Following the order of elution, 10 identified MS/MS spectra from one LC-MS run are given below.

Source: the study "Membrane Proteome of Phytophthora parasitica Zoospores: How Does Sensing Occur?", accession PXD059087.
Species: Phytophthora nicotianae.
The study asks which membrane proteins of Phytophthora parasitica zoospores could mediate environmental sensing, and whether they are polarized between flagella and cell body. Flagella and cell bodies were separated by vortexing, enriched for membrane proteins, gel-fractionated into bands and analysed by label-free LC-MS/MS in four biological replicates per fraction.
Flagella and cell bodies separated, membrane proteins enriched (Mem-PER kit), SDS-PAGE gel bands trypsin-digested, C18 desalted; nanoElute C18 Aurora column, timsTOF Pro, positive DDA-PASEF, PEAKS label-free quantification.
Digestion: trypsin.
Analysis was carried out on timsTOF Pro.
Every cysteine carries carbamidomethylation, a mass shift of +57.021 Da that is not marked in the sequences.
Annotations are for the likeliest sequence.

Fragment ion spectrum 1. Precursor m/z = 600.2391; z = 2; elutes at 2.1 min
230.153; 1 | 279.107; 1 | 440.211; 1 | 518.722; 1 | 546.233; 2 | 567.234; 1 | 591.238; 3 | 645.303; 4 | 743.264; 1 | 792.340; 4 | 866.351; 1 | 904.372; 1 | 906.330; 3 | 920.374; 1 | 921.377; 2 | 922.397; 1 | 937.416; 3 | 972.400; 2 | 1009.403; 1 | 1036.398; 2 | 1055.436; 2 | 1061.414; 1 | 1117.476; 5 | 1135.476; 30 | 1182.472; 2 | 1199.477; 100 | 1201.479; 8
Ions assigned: y4 = 546.233; y5 +V = 645.303; y6 +M(+15.99) = 792.340; y7 +E = 921.377; y8 +D = 1036.398; b7 = 906.330; prec-H2O^2 = 591.238; prec = 1199.477
Proposed peptide: YDEM(+15.99)VDHM(+15.99)K, 0.90
Molecular formula: C49H74N12O19S2 | Observed mass: 1198.464 Da

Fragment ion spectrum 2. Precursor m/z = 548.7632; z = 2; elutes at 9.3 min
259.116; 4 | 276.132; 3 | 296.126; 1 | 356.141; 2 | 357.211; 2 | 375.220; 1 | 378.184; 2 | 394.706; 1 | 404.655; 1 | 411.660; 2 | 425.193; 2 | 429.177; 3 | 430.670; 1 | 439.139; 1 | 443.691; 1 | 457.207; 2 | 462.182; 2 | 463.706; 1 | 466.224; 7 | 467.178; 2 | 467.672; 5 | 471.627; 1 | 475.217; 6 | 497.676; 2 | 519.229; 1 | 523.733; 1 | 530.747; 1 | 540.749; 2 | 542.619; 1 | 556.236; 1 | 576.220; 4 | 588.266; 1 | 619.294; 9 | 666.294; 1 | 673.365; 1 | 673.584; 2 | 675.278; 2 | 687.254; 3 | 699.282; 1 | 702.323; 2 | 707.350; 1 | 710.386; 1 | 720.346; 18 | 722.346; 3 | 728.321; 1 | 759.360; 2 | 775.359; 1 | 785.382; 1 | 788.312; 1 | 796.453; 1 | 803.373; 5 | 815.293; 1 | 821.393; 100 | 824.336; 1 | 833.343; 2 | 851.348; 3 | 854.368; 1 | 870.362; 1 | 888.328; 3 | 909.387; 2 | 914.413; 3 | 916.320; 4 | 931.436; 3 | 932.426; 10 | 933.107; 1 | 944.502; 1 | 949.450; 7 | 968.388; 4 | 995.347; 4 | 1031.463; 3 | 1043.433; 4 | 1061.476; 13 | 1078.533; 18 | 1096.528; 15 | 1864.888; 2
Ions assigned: y3 +EVK = 375.220; y5 +ED = 619.294; y6 +T = 720.346; y7 +T = 821.393; y8 +Q = 949.450; b2 +FQ = 276.132; b7 = 851.348; y3-H2O = 357.211; y6-H2O = 702.323; y7-H2O = 803.373; y8-H2O = 931.436; y8-NH3 = 932.426; y8-H2O^2 = 466.224; b7-H2O = 833.343
Proposed peptide: FQTTEDEVK, 0.99
Molecular formula: C47H73N11O19 | Observed mass: 1095.512 Da

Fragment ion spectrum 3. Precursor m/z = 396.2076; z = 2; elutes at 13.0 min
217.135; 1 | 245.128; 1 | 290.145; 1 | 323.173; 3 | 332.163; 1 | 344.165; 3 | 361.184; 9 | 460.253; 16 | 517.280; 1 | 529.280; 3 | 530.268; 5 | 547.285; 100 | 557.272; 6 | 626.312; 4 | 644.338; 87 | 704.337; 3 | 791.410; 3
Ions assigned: y2 +DR = 290.145; y3 +A = 361.184; y4 +V = 460.253; y5 +S = 547.285; y6 +P = 644.338; b2 +FP = 245.128; b3 +S = 332.163; y5-H2O = 529.280; a2 = 217.135; prec = 791.410
Proposed peptide: FPSVADR, 0.99
Molecular formula: C35H54N10O11 | Observed mass: 790.401 Da

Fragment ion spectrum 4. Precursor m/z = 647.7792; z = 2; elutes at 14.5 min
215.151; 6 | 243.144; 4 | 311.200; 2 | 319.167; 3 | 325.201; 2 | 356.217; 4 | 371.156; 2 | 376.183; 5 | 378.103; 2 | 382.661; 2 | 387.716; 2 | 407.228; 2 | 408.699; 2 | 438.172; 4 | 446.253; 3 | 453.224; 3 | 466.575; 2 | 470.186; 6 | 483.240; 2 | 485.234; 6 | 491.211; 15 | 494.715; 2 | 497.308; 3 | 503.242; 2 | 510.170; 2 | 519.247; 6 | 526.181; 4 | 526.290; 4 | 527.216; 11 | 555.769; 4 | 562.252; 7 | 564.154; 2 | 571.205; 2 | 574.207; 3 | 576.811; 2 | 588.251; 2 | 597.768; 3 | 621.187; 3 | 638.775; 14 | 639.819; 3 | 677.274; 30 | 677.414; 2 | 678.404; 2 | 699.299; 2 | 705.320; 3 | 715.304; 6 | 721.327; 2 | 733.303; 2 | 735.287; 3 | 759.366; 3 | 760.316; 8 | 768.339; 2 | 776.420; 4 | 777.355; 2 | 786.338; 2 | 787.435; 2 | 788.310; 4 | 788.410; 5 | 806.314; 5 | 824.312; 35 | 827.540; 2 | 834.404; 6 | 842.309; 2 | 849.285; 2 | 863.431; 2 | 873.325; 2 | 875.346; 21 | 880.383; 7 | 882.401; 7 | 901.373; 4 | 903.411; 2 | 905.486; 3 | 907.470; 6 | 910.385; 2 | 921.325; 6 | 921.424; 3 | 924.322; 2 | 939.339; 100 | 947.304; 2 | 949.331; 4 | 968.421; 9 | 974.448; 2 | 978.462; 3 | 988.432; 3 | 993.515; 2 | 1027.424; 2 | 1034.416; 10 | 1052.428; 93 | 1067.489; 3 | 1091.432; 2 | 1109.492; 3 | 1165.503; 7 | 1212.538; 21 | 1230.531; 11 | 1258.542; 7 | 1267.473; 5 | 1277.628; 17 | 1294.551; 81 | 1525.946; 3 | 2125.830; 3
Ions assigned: y3 +DGK = 319.167; y4 +G = 376.183; y5 +D = 491.211; y6 +A = 562.252; y7 +D = 677.274; y8 +M(+15.99) = 824.312; y9 +D = 939.339; y10 +L = 1052.428; y11 +L = 1165.503; b3 +ELL = 356.217; b6 +DM(+15.99)D = 733.303; b10 = 1091.432; y8-CH4SO = 760.316; y8-H2O = 806.314; y9-CH4SO = 875.346; y9-H2O = 921.325; y10-H2O = 1034.416; b6-H2O = 715.304; b7-H2O = 786.338; b8-H2O = 901.373; b10-CH4SO = 1027.424; prec-H2O^2 = 638.775; prec = 1294.551
Proposed peptide: ELLDM(+15.99)DADGDGK, 0.99
Molecular formula: C51H83N13O24S | Observed mass: 1293.544 Da

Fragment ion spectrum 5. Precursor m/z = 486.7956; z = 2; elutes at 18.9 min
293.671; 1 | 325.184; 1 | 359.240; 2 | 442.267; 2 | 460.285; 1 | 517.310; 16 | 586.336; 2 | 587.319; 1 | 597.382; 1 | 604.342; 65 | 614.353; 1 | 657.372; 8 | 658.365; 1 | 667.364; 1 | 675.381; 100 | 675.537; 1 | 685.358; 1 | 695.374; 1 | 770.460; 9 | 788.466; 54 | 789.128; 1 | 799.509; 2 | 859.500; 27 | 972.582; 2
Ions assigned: y3 +LAR = 359.240; y4 +T = 460.285; y5 +G = 517.310; y6 +S = 604.342; y7 +A = 675.381; y8 +I = 788.466; y9 +A = 859.500; b7 = 614.353; y6-H2O = 586.336; y6-NH3 = 587.319; y6-H2O^2 = 293.671; y7-H2O = 657.372; y8-H2O = 770.460; prec = 972.582
Proposed peptide: LAIASGTLAR, 0.99
Molecular formula: C42H77N13O13 | Observed mass: 971.577 Da

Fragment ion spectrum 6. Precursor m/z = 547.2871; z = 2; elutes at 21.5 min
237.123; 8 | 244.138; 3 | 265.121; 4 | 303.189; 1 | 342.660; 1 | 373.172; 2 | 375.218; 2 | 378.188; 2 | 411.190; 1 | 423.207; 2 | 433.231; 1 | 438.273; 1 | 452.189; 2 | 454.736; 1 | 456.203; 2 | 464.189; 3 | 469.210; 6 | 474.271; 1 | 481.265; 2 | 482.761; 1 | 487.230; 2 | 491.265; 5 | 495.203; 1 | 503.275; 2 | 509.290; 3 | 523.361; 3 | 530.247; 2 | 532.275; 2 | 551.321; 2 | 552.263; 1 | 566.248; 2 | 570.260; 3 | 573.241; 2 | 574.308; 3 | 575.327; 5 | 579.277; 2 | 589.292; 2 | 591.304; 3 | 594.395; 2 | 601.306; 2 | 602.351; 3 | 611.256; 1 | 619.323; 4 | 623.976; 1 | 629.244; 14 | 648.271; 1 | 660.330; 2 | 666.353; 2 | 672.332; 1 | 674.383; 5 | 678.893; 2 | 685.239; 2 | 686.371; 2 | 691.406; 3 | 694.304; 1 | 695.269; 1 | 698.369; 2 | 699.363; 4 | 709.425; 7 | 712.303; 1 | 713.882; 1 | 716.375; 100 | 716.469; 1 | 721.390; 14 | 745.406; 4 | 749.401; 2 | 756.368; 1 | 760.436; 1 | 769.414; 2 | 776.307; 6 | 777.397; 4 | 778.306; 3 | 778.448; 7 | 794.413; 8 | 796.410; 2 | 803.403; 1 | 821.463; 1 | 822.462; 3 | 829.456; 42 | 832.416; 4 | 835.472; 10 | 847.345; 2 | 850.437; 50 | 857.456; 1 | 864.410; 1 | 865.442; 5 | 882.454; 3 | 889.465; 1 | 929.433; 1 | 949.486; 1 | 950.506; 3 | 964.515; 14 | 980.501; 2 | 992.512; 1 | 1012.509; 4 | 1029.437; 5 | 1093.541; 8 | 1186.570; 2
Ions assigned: y4 = 491.265; y5 +Q = 619.323; y6 +P = 716.375; y7 +I = 829.456; y8 +Y = 992.512; b2 +TY = 265.121; b6 = 660.330; y5-H2O = 601.306; y6-H2O = 698.369; a2 = 237.123
Proposed peptide: TYIPQGWTK, 0.99
Molecular formula: C52H76N12O14 | Observed mass: 1092.560 Da

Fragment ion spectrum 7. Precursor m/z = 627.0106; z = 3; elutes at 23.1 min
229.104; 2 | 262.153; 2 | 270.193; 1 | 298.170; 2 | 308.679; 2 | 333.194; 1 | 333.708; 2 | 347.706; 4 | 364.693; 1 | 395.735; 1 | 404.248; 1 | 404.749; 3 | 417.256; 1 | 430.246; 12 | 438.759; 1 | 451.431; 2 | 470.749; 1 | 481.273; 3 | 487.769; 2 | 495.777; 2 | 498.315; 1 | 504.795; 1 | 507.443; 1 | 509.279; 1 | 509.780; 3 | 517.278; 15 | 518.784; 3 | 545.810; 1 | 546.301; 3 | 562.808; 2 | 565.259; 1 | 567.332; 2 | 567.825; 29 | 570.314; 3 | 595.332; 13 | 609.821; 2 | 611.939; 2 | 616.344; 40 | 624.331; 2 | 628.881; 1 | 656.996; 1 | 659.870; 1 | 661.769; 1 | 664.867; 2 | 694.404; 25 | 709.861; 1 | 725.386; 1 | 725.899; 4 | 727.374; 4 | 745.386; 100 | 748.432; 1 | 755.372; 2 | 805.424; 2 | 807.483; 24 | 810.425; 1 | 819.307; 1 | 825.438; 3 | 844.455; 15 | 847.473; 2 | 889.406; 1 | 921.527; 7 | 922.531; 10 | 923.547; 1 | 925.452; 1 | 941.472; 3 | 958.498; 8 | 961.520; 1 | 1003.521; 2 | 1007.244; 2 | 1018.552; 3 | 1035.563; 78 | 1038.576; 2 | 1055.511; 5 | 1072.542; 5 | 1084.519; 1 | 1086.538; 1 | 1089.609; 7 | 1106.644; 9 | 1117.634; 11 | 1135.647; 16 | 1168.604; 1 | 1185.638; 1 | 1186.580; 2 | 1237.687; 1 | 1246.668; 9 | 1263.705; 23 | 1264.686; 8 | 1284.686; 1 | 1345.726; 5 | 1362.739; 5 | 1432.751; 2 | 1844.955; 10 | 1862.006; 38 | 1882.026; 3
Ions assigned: y2 +SR = 262.153; y3 +A = 333.194; y4 +P = 430.246; y5 +S = 517.278; y6 +V = 616.344; y6^2 = 308.679; y7 +E = 745.386; y8 +V = 844.455; y9 +N = 958.498; y10 +N = 1072.542; y11 +L = 1185.638; y12 +V = 1284.686; y15^2 +PNN = 805.424; b2 +RL = 270.193; b5 +PNN = 595.332; b5^2 = 298.170; b6 +V = 694.404; b6^2 = 347.706; b7 +L = 807.483; b7^2 = 404.248; b8 +N = 921.527; b9 +N = 1035.563; b10^2 +V = 567.825; b11 +E = 1263.705; b12 +V = 1362.739; b13^2 +S = 725.386; y7-H2O = 727.374; y9-NH3 = 941.472; y9-H2O^2 = 470.749; y10-NH3 = 1055.511; y11-NH3 = 1168.604; b7-NH3^2 = 395.735; b9-NH3 = 1018.552; b9-H2O^2 = 509.279; b9-NH3^2 = 509.780; b11-NH3 = 1246.668; b12-NH3 = 1345.726; b13-NH3 = 1432.751
Proposed peptide: RLPNNVLNNVEVSPASR, 0.99
Molecular formula: C79H135N27O26 | Observed mass: 1878.010 Da

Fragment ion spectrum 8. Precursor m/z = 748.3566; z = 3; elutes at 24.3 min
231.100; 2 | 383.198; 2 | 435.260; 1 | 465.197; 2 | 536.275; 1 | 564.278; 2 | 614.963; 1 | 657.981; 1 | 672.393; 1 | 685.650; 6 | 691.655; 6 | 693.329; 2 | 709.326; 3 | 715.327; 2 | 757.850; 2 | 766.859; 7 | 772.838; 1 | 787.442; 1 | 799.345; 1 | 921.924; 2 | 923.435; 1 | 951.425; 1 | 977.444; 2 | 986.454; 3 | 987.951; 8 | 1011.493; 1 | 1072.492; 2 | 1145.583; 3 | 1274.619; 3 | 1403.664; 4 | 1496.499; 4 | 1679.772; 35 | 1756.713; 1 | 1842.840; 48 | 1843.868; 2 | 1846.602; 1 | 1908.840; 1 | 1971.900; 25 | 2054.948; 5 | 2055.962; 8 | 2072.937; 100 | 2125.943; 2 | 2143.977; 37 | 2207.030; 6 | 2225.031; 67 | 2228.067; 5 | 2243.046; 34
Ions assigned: y7 = 672.393; y8 +D = 787.442; y11 +DDK = 1145.583; y12 +E = 1274.619; y13 +E = 1403.664; y14^2 +E = 766.859; y15 +F = 1679.772; y16 +Y = 1842.840; y16^2 = 921.924; y17 +E = 1971.900; y17^2 = 986.454; y18 +T = 2072.937; y19 +A = 2143.977; y19^2 = 1072.492; y19^3 = 715.327; y14-H2O^2 = 757.850; y17-H2O^2 = 977.444; y18-H2O = 2054.948; y19-H2O = 2125.943; b4-H2O = 383.198; b6-H2O = 693.329; b8-H2O = 951.425; b17-H2O = 1908.840; prec = 2243.046; internal-TE = 231.100; internal-ATEY = 465.197; y18-H2O+i = 2055.962
Proposed peptide: VATEYFEEEDDKDVANAVAK, 0.99
Molecular formula: C97H147N23O38 | Observed mass: 2242.048 Da

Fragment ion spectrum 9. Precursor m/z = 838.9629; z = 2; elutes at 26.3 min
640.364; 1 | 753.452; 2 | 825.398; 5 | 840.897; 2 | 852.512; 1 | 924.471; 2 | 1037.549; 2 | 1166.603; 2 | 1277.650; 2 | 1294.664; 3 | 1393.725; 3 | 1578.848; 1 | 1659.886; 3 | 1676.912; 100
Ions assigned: y7 = 825.398; y8 +V = 924.471; y9 +L = 1037.549; y10 +E = 1166.603; y11 +Q = 1294.664; y12 +V = 1393.725; b6 = 640.364; b7 +L = 753.452; b8 +V = 852.512; prec = 1676.912
Proposed peptide: VALVQELVQQHAGER, 0.90
Molecular formula: C72H121N23O23 | From protein: 13 kDa ribonucleoprotein-associated protein (AM587_10015223, W2H673) | Species: Phytophthora nicotianae | Observed mass: 1675.911 Da

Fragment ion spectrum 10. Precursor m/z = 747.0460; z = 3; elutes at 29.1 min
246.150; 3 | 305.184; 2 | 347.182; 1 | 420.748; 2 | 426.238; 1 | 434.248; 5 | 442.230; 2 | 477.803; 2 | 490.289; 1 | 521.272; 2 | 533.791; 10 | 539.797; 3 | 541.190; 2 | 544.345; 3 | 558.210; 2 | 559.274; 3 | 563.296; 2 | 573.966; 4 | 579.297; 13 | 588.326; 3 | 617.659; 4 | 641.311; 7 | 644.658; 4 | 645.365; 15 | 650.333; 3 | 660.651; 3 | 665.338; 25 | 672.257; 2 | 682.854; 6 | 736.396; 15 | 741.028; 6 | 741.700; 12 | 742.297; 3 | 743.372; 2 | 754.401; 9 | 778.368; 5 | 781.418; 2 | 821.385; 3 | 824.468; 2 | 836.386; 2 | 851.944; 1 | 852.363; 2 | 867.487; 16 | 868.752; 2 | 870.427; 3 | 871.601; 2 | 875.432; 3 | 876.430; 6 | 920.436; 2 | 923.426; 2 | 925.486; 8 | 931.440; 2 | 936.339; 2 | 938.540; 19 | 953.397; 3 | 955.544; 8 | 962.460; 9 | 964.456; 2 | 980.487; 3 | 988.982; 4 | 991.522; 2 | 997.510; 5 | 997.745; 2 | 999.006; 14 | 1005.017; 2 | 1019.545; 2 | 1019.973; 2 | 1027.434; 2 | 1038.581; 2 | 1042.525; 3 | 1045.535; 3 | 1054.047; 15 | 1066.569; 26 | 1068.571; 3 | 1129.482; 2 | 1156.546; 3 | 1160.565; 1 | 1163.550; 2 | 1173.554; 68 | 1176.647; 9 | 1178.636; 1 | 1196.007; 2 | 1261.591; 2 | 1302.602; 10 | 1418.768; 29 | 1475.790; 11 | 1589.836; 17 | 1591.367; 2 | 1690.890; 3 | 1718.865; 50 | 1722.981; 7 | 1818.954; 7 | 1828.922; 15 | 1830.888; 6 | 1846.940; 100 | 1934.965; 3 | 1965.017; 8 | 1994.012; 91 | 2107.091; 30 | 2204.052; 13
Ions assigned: y3 +ASK = 305.184; y7 = 778.368; y8 +P = 875.432; y9 +S = 962.460; y11 +PN = 1173.554; y14^2 +LAQ = 743.372; y19^2 = 1005.017; b6 = 641.311; b7 +L = 754.401; b8 +L = 867.487; b8^2 = 434.248; b10 +AQ = 1066.569; b10^2 = 533.791; b13^2 +PNS = 682.854; b18 = 1934.965; y11-NH3 = 1156.546; y20-H2O^2 = 1045.535; b7-H2O = 736.396; a10 = 1038.581; prec-H2O^3 = 741.028
Proposed peptide: MVHVSSLLAQPNSPSEWAASK, 0.90
Molecular formula: C98H155N27O31S | Observed mass: 2238.116 Da